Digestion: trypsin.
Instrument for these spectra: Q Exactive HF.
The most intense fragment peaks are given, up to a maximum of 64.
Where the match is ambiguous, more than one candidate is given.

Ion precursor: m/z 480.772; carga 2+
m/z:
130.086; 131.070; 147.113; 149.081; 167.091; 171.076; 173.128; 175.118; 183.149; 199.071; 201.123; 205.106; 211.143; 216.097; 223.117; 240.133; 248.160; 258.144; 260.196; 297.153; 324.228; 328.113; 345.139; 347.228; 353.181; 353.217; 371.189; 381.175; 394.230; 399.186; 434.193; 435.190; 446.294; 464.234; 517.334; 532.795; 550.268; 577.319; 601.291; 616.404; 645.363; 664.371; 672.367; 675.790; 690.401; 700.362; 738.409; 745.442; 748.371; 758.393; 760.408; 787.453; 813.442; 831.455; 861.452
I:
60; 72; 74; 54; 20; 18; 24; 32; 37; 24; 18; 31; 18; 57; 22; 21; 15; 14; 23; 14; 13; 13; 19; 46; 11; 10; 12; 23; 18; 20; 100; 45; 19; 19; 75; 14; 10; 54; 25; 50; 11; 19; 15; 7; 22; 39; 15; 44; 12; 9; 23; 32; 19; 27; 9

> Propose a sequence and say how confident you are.
TNEVAVSIK
Reliability: 99%

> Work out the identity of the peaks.
* 517.334 = y5
* 147.113 = y1
* 130.086 = y1-17
* 216.097 = b2
* 616.404 = y6
* 347.228 = y3
* 745.442 = y7
* 199.071 = b2-17
* 260.196 = y2
* 240.133 = int(AVS-18)
* 345.139 = b3
* 446.294 = y4
* 258.144 = int(AVS)
* 328.113 = b3-17

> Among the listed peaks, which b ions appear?
b2 and b3.